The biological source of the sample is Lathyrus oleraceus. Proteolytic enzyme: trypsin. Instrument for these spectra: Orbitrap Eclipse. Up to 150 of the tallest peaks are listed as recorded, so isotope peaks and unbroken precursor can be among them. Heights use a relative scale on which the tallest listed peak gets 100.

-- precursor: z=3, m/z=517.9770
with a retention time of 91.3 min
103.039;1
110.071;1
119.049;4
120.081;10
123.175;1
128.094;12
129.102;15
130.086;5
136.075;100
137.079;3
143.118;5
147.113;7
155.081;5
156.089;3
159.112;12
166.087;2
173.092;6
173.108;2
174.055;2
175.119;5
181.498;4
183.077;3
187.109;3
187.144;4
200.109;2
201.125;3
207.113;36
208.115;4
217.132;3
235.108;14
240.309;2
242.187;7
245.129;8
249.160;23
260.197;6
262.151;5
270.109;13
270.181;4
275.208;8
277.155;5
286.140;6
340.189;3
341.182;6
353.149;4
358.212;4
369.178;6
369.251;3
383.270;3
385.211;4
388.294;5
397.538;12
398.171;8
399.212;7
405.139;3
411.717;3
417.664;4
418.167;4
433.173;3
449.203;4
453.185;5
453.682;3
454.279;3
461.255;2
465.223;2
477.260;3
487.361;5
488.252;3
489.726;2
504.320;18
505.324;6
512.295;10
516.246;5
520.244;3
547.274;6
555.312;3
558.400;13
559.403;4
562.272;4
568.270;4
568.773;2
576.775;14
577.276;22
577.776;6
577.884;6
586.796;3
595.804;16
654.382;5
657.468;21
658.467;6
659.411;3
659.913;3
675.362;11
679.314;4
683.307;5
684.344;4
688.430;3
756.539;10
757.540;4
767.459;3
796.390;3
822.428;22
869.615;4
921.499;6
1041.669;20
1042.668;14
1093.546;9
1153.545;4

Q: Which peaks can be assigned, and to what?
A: 147.11: y1, 275.21: y2, 388.29: y3, 487.36: y4, 558.40: y5, 657.47: y6, 756.54: y7, 869.62: y8, 1041.67: y10, 577.88: y11²⁺, 659.41: y12²⁺, 235.11: b2, 398.17: b3, 568.27: b5, 683.31: b6, 796.39: b7, 129.10: y1-H2O, 130.09: y1-NH3, 207.11: a2, 512.30: precursor-NH3³⁺, 270.18: int. VVA, 286.14: int. IGD, 369.25: int. VVAV, 385.21: int. GDIV, 449.20: int. YIGD, 136.08: imm. Y, 137.08: imm. Y isotope, 208.12: a2 isotope, 559.40: y5 isotope, 658.47: y6 isotope, 659.91: y12²⁺ isotope, 757.54: y7 isotope, 1042.67: y10 isotope

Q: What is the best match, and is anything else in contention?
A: YAYIGDIVVAVIKK
Confidence: high